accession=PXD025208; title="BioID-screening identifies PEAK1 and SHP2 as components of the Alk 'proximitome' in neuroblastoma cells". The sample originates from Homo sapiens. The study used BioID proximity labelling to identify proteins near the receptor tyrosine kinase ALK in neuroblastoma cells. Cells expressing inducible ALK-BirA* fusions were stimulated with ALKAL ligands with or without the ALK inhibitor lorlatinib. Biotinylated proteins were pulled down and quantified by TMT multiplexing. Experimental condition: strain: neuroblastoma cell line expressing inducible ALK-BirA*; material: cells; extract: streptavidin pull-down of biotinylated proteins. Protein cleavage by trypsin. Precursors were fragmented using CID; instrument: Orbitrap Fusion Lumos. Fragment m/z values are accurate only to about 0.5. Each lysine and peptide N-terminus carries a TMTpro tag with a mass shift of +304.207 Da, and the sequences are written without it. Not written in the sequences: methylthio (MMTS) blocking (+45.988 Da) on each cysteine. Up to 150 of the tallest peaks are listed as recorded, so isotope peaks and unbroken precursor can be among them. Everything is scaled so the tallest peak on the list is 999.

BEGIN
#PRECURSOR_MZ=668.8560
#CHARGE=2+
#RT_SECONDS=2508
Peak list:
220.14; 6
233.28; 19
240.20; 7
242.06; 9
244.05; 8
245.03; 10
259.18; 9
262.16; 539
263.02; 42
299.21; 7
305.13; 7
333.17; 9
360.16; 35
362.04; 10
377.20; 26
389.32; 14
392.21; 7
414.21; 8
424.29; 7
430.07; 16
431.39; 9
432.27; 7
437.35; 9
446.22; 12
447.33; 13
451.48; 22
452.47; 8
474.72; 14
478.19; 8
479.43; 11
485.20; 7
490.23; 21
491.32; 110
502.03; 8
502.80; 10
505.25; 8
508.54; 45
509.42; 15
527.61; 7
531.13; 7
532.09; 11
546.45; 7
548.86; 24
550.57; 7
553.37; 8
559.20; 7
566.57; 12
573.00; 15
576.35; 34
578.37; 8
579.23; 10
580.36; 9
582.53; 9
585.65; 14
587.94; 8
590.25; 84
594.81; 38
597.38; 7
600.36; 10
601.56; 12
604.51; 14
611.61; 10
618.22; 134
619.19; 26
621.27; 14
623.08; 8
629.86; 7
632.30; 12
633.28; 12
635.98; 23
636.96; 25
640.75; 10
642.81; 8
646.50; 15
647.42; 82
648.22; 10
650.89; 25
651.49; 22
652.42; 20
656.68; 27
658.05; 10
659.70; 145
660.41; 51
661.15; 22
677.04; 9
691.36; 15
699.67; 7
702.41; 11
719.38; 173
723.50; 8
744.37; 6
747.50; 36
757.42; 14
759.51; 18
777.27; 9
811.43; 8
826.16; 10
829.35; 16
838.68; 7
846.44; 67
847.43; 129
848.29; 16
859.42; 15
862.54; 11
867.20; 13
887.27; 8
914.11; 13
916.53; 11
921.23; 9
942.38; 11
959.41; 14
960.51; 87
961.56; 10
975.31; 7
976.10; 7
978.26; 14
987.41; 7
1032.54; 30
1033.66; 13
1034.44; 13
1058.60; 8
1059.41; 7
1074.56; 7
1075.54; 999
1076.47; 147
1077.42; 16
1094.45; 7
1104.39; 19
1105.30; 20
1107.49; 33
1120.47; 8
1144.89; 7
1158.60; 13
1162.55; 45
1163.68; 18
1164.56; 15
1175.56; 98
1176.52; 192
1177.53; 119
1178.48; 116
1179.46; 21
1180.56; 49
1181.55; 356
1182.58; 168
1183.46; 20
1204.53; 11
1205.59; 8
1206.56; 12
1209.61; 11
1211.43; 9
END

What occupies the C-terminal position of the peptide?
R (arginine).

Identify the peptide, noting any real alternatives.
GEVEQLDSR
How sure: 99%

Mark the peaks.
262.16 → y2
360.16 → y3-NH3
377.20 → y3
490.23 → y4
491.32 → b2
590.25 → b3
618.22 → y5
619.19 → y5 isotope
659.70 → parent-H2O²⁺
719.38 → b4
747.50 → y6
846.44 → y7
847.43 → b5
848.29 → b5 isotope
960.51 → b6
961.56 → b6 isotope
1075.54 → b7
1076.47 → b7 isotope
1162.55 → b8
1163.68 → b8 isotope

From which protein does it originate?
Consortin (CNST, Q6PJW8), residues 179 to 187.

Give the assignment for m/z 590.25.
Peak at m/z 590.25, assigned b3: the first 3 residues (GEV), charge 1+.

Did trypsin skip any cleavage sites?
The peptide contains none.